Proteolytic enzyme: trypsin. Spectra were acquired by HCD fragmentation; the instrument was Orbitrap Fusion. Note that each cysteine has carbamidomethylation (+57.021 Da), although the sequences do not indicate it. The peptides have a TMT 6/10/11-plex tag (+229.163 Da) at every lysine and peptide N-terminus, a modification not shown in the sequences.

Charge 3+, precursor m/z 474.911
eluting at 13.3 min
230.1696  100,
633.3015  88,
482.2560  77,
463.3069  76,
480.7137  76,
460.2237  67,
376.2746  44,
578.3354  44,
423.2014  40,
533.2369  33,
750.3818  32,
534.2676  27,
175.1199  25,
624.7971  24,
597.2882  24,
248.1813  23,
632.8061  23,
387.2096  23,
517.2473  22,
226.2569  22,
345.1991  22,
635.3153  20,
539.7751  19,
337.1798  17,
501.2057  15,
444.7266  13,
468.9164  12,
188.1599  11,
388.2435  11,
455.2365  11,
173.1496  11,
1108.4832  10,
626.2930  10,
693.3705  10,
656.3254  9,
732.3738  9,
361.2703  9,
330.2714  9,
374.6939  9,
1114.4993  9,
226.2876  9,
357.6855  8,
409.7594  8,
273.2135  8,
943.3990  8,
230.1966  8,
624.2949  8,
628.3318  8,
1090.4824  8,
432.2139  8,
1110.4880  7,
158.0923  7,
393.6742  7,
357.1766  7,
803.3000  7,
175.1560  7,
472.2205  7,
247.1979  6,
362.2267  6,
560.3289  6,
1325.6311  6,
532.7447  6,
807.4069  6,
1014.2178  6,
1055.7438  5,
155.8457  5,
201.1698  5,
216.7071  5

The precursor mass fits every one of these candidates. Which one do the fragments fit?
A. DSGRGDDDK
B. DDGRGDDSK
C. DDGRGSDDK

DDGRGDDSK (B). Matched b and y ions by option: 3 for A, 13 for B and 9 for C.

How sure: 99%
Assigned peaks:
- 230.1696: cleaved tag
- 337.1798: b4 2+
- 345.1991: b1
- 357.1766: b5-NH3 2+
- 376.2746: y1
- 423.2014: b6 2+
- 460.2237: b2
- 463.3069: y2
- 468.9164: p-H2O 3+
- 480.7137: b7 2+
- 482.2560: y7 2+
- 517.2473: b3
- 539.7751: y8 2+
- 560.3289: y3-H2O
- 578.3354: y3
- 656.3254: b4-NH3
- 693.3705: y4
- 732.3738: y5-H2O
- 750.3818: y5
- 943.3990: b7-NH3